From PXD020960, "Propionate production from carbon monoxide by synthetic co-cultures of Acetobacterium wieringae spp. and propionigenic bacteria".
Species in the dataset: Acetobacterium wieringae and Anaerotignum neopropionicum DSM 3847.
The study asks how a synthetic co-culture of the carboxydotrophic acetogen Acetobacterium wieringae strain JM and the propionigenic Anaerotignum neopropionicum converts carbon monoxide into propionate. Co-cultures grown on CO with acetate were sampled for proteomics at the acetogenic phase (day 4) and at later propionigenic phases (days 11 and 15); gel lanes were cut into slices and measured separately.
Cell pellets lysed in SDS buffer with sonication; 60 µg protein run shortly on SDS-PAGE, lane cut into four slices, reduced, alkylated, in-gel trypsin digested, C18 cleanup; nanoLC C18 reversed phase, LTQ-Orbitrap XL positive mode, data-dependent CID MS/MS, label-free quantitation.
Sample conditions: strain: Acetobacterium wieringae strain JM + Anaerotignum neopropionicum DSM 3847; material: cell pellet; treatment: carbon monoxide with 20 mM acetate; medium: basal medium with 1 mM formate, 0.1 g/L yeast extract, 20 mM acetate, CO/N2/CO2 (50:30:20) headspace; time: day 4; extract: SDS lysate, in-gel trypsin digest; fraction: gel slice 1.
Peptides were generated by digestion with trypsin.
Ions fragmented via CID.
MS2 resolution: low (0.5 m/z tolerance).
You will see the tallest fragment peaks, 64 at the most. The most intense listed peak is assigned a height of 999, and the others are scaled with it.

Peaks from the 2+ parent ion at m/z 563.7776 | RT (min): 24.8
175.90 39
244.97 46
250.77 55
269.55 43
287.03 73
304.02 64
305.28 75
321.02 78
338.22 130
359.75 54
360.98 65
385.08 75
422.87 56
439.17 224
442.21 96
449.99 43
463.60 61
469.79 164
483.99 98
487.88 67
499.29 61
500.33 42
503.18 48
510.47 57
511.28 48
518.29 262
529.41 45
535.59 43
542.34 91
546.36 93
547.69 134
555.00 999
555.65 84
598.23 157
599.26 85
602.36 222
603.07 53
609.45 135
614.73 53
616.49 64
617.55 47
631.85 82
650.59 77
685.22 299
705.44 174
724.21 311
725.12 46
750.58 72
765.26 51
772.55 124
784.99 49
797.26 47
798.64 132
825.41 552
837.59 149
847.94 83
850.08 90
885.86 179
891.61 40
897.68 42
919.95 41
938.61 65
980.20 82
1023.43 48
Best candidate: GMLTDVAYEK
Est. probability: 0.99
Other possibilities: -
Precursor mass error: +2.7 ppm
Share of listed intensity explained: 41%
Bond coverage: 6 of 9
Stretches of unproven order: G1-M2, Y8-K10
Assigned peaks: p-H2O++ (555.00) | y7 (825.41) | y6 (724.21) | b5 (518.29) | y3 (439.17) | y8++ (469.79) | y5 (609.45) | y5++ (305.28) | b4-H2O (385.08) | y8 (938.61) | y4 (510.47) | y6 M+1 (725.12)